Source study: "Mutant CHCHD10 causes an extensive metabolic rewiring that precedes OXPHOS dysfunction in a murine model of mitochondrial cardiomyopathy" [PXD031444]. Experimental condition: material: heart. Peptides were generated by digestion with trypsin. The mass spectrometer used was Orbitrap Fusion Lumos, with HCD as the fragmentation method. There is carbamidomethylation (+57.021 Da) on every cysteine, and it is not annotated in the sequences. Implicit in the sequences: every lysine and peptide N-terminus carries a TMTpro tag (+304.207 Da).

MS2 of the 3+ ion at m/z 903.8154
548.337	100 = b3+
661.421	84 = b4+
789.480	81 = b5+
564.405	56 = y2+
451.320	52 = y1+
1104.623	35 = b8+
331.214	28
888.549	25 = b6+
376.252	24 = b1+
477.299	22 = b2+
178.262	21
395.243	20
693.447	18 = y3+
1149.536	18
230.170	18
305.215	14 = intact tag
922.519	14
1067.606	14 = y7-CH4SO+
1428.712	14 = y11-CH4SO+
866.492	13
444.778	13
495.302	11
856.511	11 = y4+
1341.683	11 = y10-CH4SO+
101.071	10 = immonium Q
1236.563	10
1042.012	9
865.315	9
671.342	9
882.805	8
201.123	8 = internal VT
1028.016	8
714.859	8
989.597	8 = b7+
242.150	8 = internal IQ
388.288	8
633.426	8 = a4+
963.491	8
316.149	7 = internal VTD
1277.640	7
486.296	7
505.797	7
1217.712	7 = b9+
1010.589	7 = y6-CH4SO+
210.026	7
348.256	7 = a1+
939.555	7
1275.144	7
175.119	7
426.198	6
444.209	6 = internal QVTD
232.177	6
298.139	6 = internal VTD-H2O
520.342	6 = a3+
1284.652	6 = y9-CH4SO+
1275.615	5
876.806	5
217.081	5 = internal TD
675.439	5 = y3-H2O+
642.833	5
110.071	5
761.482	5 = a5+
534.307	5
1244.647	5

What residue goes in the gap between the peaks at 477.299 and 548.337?
Measured gap 71.038 versus residue mass 71.037: a match to alanine (A).

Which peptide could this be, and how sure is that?
ATAIQVTDISGGCGAM(ox)YEIK
Assignment confidence: 0.90
Other candidates: none

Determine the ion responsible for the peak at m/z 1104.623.
The ion b8+ gives the peak at m/z 1104.623; it corresponds to the first 8 residues (ATAIQVTD), charge 1+.

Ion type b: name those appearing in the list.
b1, b2, b3, b4, b5, b6, b7, b8 and b9.

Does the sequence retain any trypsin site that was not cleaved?
Count: 0.